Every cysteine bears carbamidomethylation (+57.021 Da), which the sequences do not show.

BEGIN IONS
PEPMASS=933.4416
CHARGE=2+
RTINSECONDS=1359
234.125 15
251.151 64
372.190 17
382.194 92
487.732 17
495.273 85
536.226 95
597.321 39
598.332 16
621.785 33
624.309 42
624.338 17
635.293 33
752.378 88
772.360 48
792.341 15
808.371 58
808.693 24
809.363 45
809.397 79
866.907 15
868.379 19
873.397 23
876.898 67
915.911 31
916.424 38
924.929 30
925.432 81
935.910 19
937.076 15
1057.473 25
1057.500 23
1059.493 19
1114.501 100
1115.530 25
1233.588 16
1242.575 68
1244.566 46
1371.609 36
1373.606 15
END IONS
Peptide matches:
1. LHMLEQGPSTHVSCNR	0.99
Mods: only the fixed ones; Formula: C76H124N26O25S2; Monoisotopic mass: 1864.8672 Da; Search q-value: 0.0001; Order taken from the database: P8-S9, S13-R16
Labelled peaks:
536.226  y4
635.293  y5
772.360  y6
873.397  y7
1057.473  y9
1114.501  y10
1242.575  y11
621.785  y11²⁺
1371.609  y12
808.371  y14²⁺
876.898  y15²⁺
251.151  b2
382.194  b3
495.273  b4
624.309  b5
752.378  b6
809.397  b7
868.379  y15-NH3²⁺
924.929  prec-NH3²⁺

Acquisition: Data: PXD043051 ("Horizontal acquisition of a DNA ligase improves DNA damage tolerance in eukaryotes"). The sample was obtained from Adineta vaga. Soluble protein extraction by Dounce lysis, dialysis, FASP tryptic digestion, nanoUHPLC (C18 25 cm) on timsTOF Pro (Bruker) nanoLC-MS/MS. The peptides come from proteins digested with trypsin. The data come from timsTOF Pro.